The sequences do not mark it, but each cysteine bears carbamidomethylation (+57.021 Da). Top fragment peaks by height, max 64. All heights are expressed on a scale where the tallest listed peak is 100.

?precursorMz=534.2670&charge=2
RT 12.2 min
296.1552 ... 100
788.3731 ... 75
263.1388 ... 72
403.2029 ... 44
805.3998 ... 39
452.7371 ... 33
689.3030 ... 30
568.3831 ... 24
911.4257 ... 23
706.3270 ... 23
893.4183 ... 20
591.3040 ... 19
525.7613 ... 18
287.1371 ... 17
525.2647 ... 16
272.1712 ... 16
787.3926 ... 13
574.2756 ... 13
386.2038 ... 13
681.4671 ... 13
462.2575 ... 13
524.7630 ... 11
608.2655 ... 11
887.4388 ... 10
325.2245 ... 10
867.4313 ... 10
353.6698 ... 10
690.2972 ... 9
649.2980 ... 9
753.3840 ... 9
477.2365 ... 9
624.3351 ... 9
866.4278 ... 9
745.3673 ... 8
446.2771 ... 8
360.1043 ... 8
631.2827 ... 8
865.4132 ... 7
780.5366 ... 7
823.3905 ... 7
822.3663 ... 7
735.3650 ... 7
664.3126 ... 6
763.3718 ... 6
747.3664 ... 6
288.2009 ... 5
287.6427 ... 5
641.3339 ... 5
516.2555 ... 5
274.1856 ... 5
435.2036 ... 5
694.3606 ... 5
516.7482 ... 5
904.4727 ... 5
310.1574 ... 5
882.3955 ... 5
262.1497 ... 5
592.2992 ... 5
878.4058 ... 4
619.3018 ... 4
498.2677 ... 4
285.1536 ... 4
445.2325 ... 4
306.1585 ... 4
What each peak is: 296.1552 (y4++); 788.3731 (y6-NH3); 263.1388 (b2); 403.2029 (y6++); 805.3998 (y6); 452.7371 (y7++); 689.3030 (y5-NH3); 706.3270 (y5); 893.4183 (b7); 591.3040 (y4); 525.7613 (prec-NH3++); 525.2647 (prec-H2O++); 787.3926 (y6-H2O); 574.2756 (y4-NH3); 462.2575 (y3); 887.4388 (y7-NH3); 353.6698 (y5++); 477.2365 (b4); 287.6427 (y4-NH3++); 904.4727 (y7); 445.2325 (y3-NH3)
Ranked matches: {"YVVDEMRR": 0.99}
Modifications: none | Formula: C45H74N14O14S | Precursor error: -3.3 ppm | Matched intensity: 62% | Cleavages seen: 6 of 7 | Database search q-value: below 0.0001 | Protein: Phosphoglucosamine mutase (glmM, Q1D498) | Residues: 321-328

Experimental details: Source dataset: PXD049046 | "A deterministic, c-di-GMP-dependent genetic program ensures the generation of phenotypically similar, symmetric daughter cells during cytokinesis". Species sampled: Myxococcus xanthus. The sample: material: cells; treatment: biotin 100 µM and cephalexin 35 µg/ml; time: 4 h; medium: 1% CTT liquid medium; extract: streptavidin enrichment of biotinylated proteins, on-bead tryptic digest. Digest: trypsin. Mass spectrometer: Orbitrap Exploris 480. Fragmentation method: HCD.